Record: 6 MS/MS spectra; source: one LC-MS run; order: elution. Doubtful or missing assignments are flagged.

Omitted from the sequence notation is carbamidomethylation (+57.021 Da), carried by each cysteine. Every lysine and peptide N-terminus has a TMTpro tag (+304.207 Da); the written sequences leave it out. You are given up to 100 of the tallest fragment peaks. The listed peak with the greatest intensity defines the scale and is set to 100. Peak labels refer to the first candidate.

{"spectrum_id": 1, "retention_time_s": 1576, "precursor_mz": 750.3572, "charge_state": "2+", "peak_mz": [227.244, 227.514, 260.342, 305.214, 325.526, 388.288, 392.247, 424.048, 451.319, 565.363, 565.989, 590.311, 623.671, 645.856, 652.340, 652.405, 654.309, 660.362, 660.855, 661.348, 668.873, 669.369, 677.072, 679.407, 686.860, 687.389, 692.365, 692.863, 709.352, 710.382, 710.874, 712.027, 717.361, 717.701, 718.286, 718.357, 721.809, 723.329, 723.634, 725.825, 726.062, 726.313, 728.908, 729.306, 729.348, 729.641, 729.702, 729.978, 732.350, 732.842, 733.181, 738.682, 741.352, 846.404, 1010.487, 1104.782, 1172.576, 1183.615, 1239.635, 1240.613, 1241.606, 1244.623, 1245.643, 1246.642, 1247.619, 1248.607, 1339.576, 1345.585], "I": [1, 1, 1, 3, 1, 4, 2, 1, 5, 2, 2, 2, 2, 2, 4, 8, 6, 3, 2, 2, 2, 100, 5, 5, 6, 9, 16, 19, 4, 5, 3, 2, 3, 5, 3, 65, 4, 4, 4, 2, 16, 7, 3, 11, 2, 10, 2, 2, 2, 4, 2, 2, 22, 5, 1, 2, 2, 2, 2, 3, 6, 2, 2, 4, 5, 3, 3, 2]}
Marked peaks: 305.21 [tag ion], 392.25 [b1], 451.32 [y1], 565.36 [y2], 590.31 [b3-CH4SO], 654.31 [b3], 679.41 [y3], 718.36 [prec-CH4SO²⁺], 723.33 [b4-H3PO4], 741.35 [prec-H2O²⁺], 846.40 [y4], 1010.49 [y6-H3PO4]
Candidate: SM[Oxidation]DS[Phospho]NNK [fairly high]

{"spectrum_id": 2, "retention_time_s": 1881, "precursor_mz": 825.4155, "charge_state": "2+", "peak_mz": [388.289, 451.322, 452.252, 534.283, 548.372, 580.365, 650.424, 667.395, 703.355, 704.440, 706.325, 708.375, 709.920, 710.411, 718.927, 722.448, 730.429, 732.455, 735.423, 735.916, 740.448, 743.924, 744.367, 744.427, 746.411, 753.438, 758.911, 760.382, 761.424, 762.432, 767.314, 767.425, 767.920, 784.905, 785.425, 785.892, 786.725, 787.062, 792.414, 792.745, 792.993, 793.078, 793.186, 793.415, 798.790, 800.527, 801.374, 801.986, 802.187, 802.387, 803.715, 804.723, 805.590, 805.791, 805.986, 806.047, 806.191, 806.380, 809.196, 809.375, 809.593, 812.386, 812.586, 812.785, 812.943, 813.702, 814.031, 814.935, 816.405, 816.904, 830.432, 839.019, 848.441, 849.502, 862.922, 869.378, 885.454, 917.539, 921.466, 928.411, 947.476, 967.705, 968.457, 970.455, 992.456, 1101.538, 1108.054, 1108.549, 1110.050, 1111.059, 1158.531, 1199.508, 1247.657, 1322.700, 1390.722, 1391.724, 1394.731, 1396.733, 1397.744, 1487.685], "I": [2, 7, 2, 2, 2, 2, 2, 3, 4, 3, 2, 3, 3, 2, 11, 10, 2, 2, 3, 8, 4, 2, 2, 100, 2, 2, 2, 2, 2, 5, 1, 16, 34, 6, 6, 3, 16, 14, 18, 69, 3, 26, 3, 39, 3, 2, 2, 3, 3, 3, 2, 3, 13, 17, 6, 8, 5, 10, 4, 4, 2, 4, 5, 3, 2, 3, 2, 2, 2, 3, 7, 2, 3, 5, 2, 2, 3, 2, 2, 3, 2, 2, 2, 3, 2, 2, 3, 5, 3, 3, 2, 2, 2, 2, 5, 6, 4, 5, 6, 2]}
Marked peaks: 451.32 [y1], 452.25 [b1], 580.37 [y2], 667.40 [y3], 703.36 [b3], 793.42 [prec-CH4SO²⁺], 816.41 [prec-H2O²⁺], 816.90 [prec-NH3²⁺], 849.50 [y5-H3PO4], 885.45 [b5-H3PO4], 947.48 [y5], 1101.54 [b7-H3PO4], 1199.51 [b7]
Candidate: M[Oxidation]NHS[Phospho]ISEK [fairly high]

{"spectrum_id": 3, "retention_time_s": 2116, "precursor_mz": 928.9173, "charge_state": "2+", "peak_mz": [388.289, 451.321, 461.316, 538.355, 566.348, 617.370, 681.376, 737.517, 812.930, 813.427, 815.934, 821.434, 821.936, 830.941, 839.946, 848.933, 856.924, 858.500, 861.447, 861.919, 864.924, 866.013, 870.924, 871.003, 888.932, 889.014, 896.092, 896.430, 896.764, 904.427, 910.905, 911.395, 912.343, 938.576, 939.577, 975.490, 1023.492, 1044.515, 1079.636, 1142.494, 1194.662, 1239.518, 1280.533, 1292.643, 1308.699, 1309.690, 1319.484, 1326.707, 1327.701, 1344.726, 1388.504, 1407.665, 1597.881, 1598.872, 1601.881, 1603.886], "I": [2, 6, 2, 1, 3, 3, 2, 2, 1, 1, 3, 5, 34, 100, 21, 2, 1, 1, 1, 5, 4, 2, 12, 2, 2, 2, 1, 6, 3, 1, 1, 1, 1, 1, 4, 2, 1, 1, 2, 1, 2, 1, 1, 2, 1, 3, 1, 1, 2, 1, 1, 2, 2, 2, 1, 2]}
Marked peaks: 451.32 [y1], 461.32 [b1], 538.36 [y2], 617.37 [b3-H3PO4], 861.45 [y4], 975.49 [y5], 1044.52 [y6-H3PO4], 1142.49 [y6], 1319.48 [b7], 1388.50 [b8-H2O]
Candidate: RSS[Phospho]S[Phospho]NCYSK [low]; else RS[Phospho]SS[Phospho]NCYSK [low]

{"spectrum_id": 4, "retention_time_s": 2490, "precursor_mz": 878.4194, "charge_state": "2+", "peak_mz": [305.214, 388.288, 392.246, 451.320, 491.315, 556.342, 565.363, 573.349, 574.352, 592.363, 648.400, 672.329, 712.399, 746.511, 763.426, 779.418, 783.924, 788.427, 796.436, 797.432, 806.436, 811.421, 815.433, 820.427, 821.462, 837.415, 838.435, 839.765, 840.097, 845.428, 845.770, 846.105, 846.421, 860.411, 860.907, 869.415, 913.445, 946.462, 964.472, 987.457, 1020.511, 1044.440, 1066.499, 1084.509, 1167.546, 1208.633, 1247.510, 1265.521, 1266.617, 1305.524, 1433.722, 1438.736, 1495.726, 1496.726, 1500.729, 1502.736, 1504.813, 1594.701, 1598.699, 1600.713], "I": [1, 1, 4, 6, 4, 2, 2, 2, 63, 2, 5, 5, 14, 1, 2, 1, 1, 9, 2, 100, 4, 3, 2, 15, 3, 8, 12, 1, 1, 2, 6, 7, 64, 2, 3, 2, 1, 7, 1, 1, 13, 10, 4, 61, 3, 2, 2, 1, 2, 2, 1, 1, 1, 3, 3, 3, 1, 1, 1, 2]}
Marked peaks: 305.21 [tag ion], 392.25 [b1], 451.32 [y1], 491.32 [b2], 565.36 [y2], 574.35 [b3-H3PO4], 648.40 [y3-CH4SO], 672.33 [b3], 712.40 [y3], 763.43 [y4-CH4SO], 846.42 [prec-CH4SO²⁺], 869.42 [prec-H2O²⁺], 946.46 [b6-H3PO4], 987.46 [y5], 1020.51 [y6-CH4SO], 1044.44 [b6], 1066.50 [y6-H2O], 1084.51 [y6], 1167.55 [y7-H3PO4], 1247.51 [y7-H2O], 1265.52 [y7], 1266.62 [y8-H3PO4], 1305.52 [b8]
Candidate: SVT[Phospho]PCDM[Oxidation]NK [high]

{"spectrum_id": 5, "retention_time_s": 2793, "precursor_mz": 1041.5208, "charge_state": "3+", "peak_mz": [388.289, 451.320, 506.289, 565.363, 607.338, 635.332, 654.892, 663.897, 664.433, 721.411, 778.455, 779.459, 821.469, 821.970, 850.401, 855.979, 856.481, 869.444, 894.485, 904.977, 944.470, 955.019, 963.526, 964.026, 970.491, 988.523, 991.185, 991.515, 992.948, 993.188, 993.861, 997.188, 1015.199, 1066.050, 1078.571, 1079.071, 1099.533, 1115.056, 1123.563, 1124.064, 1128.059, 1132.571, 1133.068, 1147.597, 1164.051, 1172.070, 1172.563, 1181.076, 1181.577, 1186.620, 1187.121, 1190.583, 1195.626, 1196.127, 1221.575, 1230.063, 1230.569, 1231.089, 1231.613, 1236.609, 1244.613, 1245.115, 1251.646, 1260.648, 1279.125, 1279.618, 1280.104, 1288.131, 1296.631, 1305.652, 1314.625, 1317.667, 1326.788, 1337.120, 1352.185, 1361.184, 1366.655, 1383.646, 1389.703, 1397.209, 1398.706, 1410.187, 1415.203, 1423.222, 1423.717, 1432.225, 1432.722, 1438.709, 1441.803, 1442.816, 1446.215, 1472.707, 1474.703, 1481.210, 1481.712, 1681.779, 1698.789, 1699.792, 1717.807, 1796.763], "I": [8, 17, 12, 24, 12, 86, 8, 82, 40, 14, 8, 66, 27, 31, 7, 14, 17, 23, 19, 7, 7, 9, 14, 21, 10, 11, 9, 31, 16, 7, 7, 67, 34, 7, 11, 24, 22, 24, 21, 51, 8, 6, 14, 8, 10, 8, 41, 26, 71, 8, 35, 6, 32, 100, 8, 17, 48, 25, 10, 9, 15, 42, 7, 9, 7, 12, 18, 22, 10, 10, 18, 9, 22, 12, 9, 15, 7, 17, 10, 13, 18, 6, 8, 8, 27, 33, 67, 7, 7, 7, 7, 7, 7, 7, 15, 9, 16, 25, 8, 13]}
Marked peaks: 451.32 [y1], 506.29 [b2], 565.36 [y2], 607.34 [a3], 635.33 [b3], 654.89 [y6-H2O²⁺], 663.90 [y6²⁺], 664.43 [y3], 721.41 [y7²⁺], 779.46 [y4], 821.47 [y9²⁺], 821.97 [y9²⁺ M+1], 855.98 [y10-H3PO4²⁺], 856.48 [y10-H3PO4²⁺ M+1], 869.44 [b5], 894.49 [y5], 963.53 [y12-H3PO4²⁺], 964.03 [y12-H3PO4²⁺ M+1], 970.49 [b6], 1066.05 [b14-H3PO4²⁺], 1078.57 [y14-H3PO4²⁺], 1079.07 [y14-H3PO4²⁺ M+1], 1099.53 [b7], 1123.56 [b15-H3PO4²⁺], 1124.06 [b15-H3PO4²⁺ M+1], 1181.08 [b16-H3PO4²⁺], 1195.63 [y16-H3PO4²⁺], 1230.06 [b16²⁺], 1230.57 [b16²⁺ M+1], 1244.61 [y16²⁺], 1245.12 [y16²⁺ M+1], 1314.63 [b9], 1326.79 [y6], 1383.65 [b10-H3PO4], 1441.80 [y7], 1442.82 [y7 M+1], 1698.79 [b13-H3PO4], 1699.79 [b13-H3PO4 M+1], 1796.76 [b13]
Candidate: SNEPHTETNS[Phospho]SIDKDDVNK [fairly high]; else SNEPHTETNSS[Phospho]IDKDDVNK [very low]

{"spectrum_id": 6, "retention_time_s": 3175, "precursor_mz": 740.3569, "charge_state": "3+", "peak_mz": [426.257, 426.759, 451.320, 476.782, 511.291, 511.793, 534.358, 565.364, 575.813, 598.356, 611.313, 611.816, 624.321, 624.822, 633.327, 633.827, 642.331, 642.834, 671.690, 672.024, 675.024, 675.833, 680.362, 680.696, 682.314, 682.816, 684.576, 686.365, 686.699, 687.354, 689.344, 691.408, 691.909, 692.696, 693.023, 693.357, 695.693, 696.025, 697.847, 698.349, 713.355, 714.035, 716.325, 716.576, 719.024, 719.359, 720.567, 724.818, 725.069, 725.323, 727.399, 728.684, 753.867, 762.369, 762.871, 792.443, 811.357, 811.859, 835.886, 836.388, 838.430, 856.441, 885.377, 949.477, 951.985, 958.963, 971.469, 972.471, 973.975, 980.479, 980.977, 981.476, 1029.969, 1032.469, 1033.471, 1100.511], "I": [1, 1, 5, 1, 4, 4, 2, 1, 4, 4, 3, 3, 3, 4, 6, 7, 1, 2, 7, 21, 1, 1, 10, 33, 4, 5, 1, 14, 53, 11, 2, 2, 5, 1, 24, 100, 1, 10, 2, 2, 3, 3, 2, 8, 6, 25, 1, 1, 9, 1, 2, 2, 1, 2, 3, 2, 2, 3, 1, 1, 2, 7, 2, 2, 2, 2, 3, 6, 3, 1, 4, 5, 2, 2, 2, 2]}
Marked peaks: 426.26 [b4²⁺], 426.76 [b4²⁺ M+1], 451.32 [y1], 476.78 [b5²⁺], 511.29 [b6-H3PO4²⁺], 511.79 [b6-H3PO4²⁺ M+1], 534.36 [y2-CH4SO], 575.81 [b7-H3PO4²⁺], 598.36 [y2], 633.33 [b8-H3PO4²⁺], 633.83 [b8-H3PO4²⁺ M+1], 682.31 [b8²⁺], 682.82 [b8²⁺ M+1], 697.85 [b9-H3PO4²⁺], 698.35 [b9-H3PO4²⁺ M+1], 719.02 [prec-CH4SO³⁺], 727.40 [y3], 762.37 [b10-H3PO4²⁺], 762.87 [b10-H3PO4²⁺ M+1], 792.44 [y4-CH4SO], 811.36 [b10²⁺], 811.86 [b10²⁺ M+1], 835.89 [b11-H3PO4²⁺], 836.39 [b11-H3PO4²⁺ M+1], 838.43 [y4-H2O], 856.44 [y4], 971.47 [y5], 1100.51 [y6]
Candidate: YRNITS[Phospho]EDEEM[Oxidation]K [fairly high]

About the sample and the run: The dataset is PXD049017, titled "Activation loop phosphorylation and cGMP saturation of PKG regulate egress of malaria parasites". Species of origin: Plasmodium falciparum 3D7. Experimental condition: strain: 3D7; material: schizonts; treatment: compound 2 for 2 h then washout for 15 min; extract: phosphopeptides (SMOAC TiO2 and Fe-NTA), high pH reversed-phase fraction; tmt mix: PKG-GFP control, pkg T695A and pkg T695E lines (rapamycin treated), 3 biological x 2 technical replicates; fraction: 4. Protease used: trypsin. The fragmentation method was CID, and the measurements were made on Orbitrap Eclipse.